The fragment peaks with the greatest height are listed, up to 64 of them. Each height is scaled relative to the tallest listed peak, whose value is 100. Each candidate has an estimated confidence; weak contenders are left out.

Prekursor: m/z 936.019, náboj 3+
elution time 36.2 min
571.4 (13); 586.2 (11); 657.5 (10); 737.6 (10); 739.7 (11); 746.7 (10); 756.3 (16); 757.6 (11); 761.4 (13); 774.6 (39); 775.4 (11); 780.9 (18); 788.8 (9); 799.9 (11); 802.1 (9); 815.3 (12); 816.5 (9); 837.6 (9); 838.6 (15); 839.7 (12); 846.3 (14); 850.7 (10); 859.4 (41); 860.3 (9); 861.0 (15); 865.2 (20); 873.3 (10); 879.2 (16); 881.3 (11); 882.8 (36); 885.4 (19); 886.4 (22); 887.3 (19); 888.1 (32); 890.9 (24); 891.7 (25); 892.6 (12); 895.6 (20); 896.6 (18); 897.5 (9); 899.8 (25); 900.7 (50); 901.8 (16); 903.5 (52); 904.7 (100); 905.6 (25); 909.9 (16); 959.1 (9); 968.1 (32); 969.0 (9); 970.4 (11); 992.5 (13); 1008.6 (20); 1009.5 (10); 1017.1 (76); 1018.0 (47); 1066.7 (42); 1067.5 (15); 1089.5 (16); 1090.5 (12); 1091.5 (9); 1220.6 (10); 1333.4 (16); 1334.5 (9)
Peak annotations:
737.6	b13^2+
761.4	y7-H3PO4
774.6	b7
775.4	b7 13C
780.9	y13^2+
838.6	y14^2+
859.4	y7
860.3	y7 13C
885.4	b8-H2O
895.6	y15^2+
968.1	y17-H3PO4^2+
1017.1	y17^2+
1066.7	y18^2+
1089.5	y9
1090.5	y9 13C
1333.4	y11
1334.5	y11 13C
Rank 1: TEDESLVENNDNIDETEGS[Phospho]EEDDK [very likely]
Modifications: phosphorylation on S19
Calculated mass: 2805.0509 Da
Matched intensity: 31%
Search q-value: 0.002
Species: Homo sapiens
Observed mass: 2805.035 Da

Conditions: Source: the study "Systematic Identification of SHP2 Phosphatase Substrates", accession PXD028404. The sample under study is from Homo sapiens. The study identifies direct substrates of the tyrosine phosphatase SHP2 (PTPN11) by combining three phosphoproteomic experiments in SHP2-knockout HEK293 cells re-expressing wild-type or substrate-trapping (C459S/D425A) SHP2 after EGF stimulation. The experiments are pull-down of the trapping mutant complex, global phosphotyrosine profiling, and an in vitro dephosphorylation assay of vanadate-released trapped substrates. DOK1 pull-downs were used for validation. Sample details: strain: HEK293 SHP2 knockout; material: cells; genotype: SHP2 C459S/D425A substrate-trapping mutant; treatment: EGF; extract: global, PT66 phosphotyrosine antibody and PolyMAC enrichment. Proteins were subjected to digestion with trypsin. Mass spectrometer LTQ Orbitrap Velos, fragmentation CID. Fragments were measured at unit resolution, so match them within 0.5 m/z.